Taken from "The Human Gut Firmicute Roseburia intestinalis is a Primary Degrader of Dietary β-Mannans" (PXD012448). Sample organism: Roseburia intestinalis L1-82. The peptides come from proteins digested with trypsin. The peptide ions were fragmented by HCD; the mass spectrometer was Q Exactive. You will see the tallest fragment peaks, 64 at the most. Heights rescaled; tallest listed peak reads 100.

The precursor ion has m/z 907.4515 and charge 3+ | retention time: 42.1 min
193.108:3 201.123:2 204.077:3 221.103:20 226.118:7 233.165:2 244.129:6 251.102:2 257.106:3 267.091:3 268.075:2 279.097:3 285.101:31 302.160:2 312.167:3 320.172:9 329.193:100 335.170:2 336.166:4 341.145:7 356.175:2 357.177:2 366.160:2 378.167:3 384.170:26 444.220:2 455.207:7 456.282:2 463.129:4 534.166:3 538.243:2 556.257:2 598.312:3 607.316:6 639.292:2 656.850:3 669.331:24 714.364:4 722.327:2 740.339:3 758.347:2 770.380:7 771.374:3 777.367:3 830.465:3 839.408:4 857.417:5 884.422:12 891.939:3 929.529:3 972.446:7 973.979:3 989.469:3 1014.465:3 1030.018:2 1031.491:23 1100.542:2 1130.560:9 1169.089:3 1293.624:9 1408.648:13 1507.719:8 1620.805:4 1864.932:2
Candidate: M[Oxidation]HVATTTVDKLVDYVFNTPQDPGR
Confidence: 0.99
Precursor mass error: +1.9 ppm; Matched intensity: 88%; Cleavages seen: 18 of 23; Residues whose order the peaks leave open: M1-H2, P19-Q20, P22-R24
Explained peaks:
201.123	TV internal
221.103	b2-CH4SO
226.118	PQ internal
244.129	DK internal
251.102	DY-CO internal
257.106	a2
267.091	b2-H2O
279.097	DY internal
285.101	b2
312.167	y3-NH3
320.172	b3-CH4SO
329.193	y3
335.170	y6 2+
341.145	PQD internal
356.175	a3
366.160	b3-H2O
378.167	VDY internal
384.170	b3
444.220	y4
455.207	b4
456.282	VDKL internal
538.243	b5-H2O
556.257	b5
598.312	b11-H2O 2+
607.316	b11 2+
639.292	b6-H2O
656.850	b12 2+
669.331	y6
714.364	b13 2+
740.339	b7-H2O
758.347	b7
770.380	y7
839.408	b8-H2O
857.417	b8
884.422	y8
972.446	b9
1014.465	y9-NH3
1031.491	y9
1100.542	b10
1130.560	y10
1169.089	y21 2+
1293.624	y11
1408.648	y12
1507.719	y13
1620.805	y14